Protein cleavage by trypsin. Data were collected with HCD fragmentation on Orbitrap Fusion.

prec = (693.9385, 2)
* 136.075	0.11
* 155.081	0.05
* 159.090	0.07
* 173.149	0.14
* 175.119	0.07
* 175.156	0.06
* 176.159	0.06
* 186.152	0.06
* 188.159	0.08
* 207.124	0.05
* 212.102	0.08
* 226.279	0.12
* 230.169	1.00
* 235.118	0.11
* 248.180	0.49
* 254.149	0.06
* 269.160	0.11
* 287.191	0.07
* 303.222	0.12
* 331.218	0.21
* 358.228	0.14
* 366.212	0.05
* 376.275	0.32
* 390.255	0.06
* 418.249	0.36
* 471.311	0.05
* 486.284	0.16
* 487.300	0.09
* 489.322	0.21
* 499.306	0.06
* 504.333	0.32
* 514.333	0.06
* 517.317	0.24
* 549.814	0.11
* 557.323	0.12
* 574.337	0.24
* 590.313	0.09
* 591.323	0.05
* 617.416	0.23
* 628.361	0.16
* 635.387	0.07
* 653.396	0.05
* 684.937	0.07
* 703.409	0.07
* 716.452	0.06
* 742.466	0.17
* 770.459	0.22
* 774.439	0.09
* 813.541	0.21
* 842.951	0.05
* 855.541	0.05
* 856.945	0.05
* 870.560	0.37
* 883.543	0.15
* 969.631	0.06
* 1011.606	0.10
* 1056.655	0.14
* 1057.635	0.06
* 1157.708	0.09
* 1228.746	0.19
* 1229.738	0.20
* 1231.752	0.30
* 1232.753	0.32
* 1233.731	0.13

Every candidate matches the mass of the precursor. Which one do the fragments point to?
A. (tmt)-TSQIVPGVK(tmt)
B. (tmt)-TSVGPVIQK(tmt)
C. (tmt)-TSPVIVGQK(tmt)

B
Matched fragment ions of the b and y series: 6 for A, 14 for B and 8 for C.

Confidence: 99%
Annotation: {"tag ion": 230.169, "int VGP": 254.149, "a1": 303.222, "b1": 331.218, "y1": 376.275, "a2": 390.255, "b2": 418.249, "a3": 489.322, "b3-H2O": 499.306, "y2": 504.333, "b3": 517.317, "b4": 574.337, "y3": 617.416, "p-H2O 2+": 684.937, "a6": 742.466, "b6": 770.459, "y5": 813.541, "y6": 870.560, "b7": 883.543, "y7": 969.631, "b8": 1011.606, "y8": 1056.655}